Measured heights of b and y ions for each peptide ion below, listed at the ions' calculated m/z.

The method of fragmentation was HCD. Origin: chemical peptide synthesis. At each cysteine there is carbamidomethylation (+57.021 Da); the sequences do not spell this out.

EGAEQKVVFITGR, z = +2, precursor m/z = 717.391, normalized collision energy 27
175.119=6 (y1+), 187.071=4 (b2+), 232.140=12 (y2+), 258.108=20 (b3+), 333.188=29 (y3+), 387.151=17 (b4+), 446.272=25 (y4+), 460.290=3 (y8++),
515.210=19 (b5+), 524.319=11 (y9++), 588.840=17 (y10++), 593.341=60 (y5+), 624.359=16 (y11++), 643.305=14 (b6+), 652.870=60 (y12++), 692.409=100 (y6+),
742.373=33 (b7+), 791.477=95 (y7+), 841.441=27 (b8+), 919.572=56 (y8+), 988.510=8 (b9+), 1047.631=37 (y9+), 1101.594=7 (b10+), 1176.674=8 (y10+),
1202.642=5 (b11+)

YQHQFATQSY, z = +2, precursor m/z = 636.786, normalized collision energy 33
182.081=100 (y1+), 269.113=90 (y2+), 292.129=12 (b2+), 352.661=4 (b5++), 388.180=7 (b6++), 397.172=6 (y3+), 429.188=45 (b3+), 438.704=9 (b7++),
498.219=3 (y4+), 502.733=3 (b8++), 546.249=3 (b9++), 557.247=51 (b4+), 569.257=7 (y5+), 704.315=44 (b5+), 775.352=52 (b6+), 876.400=21 (b7+),
981.442=2 (y8+), 1004.458=13 (b8+), 1091.490=4 (b9+)

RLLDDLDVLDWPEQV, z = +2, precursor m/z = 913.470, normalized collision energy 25
246.145=22 (y2+), 375.187=2 (y3+), 383.277=1 (b3+), 470.759=2 (b8++), 472.240=100 (y4+), 498.303=4 (b4+), 527.301=1 (b9++), 584.814=2 (b10++),
613.330=4 (b5+), 658.320=19 (y5+), 677.854=3 (b11++), 726.414=5 (b6+), 773.346=2 (y6+), 790.901=2 (b13++), 841.441=13 (b7+), 854.931=3 (b14++),
886.430=5 (y7+), 940.510=17 (b8+), 1053.594=21 (b9+), 1168.621=51 (b10+), 1354.700=85 (b11+), 1580.796=9 (b13+)

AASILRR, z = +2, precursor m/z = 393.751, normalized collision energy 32
143.081=27 (b2+), 175.119=100 (y1+), 230.114=15 (b3+), 279.198=16 (y4++), 322.714=18 (y5++), 331.220=5 (y2+), 343.198=3 (b4+), 358.232=27 (y6++),
444.304=11 (y3+), 456.282=2 (b5+), 557.388=6 (y4+), 612.383=12 (b6+), 644.420=17 (y5+), 715.457=4 (y6+)